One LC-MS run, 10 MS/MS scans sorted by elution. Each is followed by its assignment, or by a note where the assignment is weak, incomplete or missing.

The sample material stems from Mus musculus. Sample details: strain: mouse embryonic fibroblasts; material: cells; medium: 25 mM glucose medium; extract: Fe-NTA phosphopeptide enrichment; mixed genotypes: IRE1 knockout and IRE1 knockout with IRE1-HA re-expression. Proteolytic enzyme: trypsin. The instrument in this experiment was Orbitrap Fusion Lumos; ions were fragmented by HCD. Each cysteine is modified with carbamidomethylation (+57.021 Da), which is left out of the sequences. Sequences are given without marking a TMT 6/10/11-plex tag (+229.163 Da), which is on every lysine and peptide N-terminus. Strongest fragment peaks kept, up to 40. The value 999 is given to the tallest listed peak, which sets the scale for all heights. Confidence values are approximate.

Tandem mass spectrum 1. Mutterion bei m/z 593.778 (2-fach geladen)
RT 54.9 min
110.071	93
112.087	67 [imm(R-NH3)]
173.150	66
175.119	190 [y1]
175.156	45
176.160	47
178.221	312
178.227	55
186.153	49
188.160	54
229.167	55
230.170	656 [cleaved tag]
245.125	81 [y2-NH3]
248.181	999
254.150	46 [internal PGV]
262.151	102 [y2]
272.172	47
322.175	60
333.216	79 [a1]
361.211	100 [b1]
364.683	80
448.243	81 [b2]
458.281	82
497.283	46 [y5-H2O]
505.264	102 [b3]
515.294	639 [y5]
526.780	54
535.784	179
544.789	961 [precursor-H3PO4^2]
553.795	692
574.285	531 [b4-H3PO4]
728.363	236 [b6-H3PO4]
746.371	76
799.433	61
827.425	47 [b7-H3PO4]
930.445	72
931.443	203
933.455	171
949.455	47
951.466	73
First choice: MSGS(ph)PGVSR (confidence 0.99)
Theoretical neutral mass: 1185.5416 Da
Intensity explained: 52%

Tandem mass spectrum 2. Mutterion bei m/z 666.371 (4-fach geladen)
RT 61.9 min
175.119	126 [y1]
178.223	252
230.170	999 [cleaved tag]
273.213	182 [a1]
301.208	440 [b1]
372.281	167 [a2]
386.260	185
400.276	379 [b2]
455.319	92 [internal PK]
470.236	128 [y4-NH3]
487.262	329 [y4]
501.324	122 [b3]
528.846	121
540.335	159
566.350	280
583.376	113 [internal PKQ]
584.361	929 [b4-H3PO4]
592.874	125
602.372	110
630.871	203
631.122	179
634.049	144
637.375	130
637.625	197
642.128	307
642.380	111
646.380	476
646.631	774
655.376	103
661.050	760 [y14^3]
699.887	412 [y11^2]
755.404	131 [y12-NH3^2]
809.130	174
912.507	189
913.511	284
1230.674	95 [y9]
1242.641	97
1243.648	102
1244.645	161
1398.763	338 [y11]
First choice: AVTT(ph)PKQPAGSNQKPQSR (confidence 0.75) or AVTTPKQPAGS(ph)NQKPQSR (confidence 0.10)
The site of the modification is ambiguous.

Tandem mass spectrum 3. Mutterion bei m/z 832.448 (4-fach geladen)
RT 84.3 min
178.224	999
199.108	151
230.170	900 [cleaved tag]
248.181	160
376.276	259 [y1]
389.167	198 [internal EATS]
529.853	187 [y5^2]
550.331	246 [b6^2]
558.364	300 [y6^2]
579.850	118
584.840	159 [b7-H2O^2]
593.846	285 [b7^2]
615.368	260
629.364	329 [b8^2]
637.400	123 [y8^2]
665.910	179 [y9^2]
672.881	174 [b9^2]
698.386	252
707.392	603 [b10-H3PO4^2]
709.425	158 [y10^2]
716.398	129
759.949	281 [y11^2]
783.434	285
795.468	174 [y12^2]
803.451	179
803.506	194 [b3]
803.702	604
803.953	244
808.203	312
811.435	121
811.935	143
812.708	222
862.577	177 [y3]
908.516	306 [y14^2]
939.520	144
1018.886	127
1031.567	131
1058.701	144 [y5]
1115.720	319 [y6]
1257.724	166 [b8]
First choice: SEKPAQSASS(ph)PEATSGSAGPVEKK (confidence 0.98)
Theoretical neutral mass: 3325.7578 Da
Intensity explained: 56%

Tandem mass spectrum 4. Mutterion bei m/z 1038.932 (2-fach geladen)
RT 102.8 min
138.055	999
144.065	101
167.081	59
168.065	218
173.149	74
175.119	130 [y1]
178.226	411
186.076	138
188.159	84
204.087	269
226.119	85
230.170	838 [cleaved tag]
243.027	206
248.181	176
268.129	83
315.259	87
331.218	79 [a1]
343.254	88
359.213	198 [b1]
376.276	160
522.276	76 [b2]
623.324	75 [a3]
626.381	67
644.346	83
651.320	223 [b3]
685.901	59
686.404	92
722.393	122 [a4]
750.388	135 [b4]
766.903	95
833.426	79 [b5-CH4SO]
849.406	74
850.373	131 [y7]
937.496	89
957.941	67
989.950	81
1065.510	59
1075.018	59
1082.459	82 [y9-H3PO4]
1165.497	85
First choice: EYEVM(ox)YS(ph)PSCETTR (confidence 0.95)
Theoretical neutral mass: 2075.8420 Da
Intensity explained: 34%

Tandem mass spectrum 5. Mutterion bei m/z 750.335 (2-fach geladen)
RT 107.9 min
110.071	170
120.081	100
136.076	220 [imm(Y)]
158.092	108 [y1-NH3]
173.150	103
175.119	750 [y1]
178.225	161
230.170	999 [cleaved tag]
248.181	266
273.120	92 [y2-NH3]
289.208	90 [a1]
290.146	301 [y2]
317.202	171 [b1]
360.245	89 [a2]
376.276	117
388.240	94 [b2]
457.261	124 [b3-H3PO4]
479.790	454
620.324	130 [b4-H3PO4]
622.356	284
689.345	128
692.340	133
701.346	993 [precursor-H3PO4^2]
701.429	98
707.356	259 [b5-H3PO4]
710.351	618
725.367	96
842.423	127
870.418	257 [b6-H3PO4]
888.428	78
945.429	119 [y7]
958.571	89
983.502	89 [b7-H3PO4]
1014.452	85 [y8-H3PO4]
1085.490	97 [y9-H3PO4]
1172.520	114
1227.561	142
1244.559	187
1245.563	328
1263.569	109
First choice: SAS(ph)YSYLEDR (confidence 0.98)
Theoretical neutral mass: 1498.6544 Da
Intensity explained: 56%

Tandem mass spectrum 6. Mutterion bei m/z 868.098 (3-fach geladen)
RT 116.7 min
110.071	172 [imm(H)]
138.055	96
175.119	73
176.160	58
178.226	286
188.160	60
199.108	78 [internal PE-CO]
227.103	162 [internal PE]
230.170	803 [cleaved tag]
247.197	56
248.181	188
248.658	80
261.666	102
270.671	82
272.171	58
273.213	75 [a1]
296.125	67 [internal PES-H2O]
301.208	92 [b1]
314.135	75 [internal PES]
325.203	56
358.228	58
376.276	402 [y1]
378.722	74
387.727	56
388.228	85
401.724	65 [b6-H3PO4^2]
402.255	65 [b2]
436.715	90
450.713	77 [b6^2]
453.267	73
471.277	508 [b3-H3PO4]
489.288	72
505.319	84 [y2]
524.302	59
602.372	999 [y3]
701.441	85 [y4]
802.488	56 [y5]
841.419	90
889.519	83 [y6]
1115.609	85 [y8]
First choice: ATS(ph)PPHLDGTSNPESTVPEK (confidence 0.95)
Theoretical neutral mass: 2601.2729 Da
Intensity explained: 69%

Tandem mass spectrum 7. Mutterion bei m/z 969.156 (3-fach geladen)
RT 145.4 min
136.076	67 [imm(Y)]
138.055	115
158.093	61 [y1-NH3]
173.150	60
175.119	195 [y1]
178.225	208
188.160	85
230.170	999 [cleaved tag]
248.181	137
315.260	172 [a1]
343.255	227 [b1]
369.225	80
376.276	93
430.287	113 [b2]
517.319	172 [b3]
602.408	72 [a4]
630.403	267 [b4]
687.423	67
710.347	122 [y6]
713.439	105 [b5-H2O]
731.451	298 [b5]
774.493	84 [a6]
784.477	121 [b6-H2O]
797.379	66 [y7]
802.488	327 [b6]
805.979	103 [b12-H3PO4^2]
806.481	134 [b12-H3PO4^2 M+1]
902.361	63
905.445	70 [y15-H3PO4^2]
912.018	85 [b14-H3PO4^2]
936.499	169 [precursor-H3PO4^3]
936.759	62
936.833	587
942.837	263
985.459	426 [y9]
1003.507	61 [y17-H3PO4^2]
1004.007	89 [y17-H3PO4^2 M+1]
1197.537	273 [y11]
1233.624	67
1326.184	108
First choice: LSSLTAPVGEKS(ph)PDSTSPSYSTR (confidence 0.99)
Theoretical neutral mass: 2904.4523 Da
Intensity explained: 71%

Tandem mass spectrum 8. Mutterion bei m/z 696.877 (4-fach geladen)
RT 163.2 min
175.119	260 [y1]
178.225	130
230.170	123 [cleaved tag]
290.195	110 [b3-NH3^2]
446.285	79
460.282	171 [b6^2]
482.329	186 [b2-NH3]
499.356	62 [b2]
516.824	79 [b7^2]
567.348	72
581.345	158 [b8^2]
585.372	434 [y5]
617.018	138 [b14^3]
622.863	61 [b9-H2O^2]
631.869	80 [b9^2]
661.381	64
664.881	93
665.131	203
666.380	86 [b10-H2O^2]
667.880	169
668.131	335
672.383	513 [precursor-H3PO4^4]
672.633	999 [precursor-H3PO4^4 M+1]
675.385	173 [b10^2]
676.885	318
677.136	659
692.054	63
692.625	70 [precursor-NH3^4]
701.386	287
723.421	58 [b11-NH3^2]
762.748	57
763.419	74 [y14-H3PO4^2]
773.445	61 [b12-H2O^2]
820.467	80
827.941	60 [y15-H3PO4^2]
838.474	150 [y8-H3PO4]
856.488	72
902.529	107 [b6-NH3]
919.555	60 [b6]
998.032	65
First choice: IRPPPELETSLTERPSS(ph)PSLLR (confidence 0.35) or IRPPPELETSLT(ph)ERPSSPSLLR (confidence 0.25) or IRPPPELETS(ph)LTERPSSPSLLR (confidence 0.20) or IRPPPELET(ph)SLTERPSSPSLLR (confidence 0.05) or something else (confidence 0.15)
The site of the modification is ambiguous.

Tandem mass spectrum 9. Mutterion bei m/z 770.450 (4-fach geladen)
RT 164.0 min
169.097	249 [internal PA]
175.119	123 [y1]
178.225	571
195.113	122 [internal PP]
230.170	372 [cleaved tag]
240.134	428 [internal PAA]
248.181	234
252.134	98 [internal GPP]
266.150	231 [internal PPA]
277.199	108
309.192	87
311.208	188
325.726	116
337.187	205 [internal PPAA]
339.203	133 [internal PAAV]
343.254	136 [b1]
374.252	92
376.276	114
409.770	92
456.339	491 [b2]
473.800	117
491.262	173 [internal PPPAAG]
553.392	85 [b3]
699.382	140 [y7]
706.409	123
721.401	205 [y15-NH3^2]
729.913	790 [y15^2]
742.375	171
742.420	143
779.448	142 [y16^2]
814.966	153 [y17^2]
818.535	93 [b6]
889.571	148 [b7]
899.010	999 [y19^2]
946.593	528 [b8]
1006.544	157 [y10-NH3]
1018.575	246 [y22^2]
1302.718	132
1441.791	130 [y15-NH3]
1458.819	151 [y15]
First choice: LLPPPAAGPPAAPAAVPPAAVPARPTAPASR (confidence 0.90)
Theoretical neutral mass: 3077.7705 Da
Intensity explained: 75%

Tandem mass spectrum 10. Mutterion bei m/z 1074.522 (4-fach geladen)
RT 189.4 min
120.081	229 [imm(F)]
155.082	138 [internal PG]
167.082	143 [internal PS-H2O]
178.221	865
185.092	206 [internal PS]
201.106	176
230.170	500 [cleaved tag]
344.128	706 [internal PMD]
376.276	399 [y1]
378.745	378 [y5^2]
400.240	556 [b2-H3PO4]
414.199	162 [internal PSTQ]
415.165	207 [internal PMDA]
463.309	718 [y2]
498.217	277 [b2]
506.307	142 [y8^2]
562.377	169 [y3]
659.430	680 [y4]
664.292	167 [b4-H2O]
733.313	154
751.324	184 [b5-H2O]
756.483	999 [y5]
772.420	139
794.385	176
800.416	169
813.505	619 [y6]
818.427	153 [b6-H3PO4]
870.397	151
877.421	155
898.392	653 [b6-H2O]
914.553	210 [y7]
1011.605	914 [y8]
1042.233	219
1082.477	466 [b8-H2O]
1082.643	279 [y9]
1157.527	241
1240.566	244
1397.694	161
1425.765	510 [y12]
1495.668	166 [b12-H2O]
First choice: TS(ph)PSSFPSPSTQPPGPSWTATFDTVPMDAPTGPPVSK (confidence 0.80) or T(ph)SPSSFPSPSTQPPGPSWTATFDTVPMDAPTGPPVSK (confidence 0.10)
The site of the modification is ambiguous.